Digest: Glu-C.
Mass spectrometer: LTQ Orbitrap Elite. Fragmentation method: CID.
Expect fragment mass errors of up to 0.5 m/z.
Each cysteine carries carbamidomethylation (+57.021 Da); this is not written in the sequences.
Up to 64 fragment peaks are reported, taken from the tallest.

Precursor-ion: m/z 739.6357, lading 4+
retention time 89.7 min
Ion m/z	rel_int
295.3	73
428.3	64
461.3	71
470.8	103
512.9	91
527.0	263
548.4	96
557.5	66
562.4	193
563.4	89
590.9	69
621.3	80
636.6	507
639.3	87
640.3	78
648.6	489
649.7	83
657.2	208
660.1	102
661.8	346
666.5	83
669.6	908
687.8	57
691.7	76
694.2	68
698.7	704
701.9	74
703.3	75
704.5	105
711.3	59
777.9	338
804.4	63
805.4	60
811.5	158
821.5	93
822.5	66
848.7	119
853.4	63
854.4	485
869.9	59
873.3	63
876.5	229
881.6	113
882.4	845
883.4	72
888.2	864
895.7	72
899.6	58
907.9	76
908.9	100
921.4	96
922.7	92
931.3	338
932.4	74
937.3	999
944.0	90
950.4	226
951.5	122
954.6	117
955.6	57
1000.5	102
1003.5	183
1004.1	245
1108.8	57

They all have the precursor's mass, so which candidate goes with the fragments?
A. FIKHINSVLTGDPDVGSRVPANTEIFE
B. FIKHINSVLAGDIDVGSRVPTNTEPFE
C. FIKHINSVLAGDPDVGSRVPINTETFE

Answer: C
Count the b and y ions that match: 10 for A, 11 for B and 20 for C.

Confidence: very strong
Peak labels:
y2	295.3
y7	853.4
y8	950.4
b5	639.3
b9^2	527.0
b10^2	562.4
b11^2	590.9
b12^2	648.6
b18^3	636.6
b19^2	1003.5
b19^3	669.6
b21^2	1108.8
b24^3	854.4
y17-H2O^2	907.9
b5-H2O	621.3
b8-H2O	921.4
b13-H2O^2	687.8
b25^3 or y16^2	888.2
b26^3 or y26^3	937.3
y8 iso1	951.5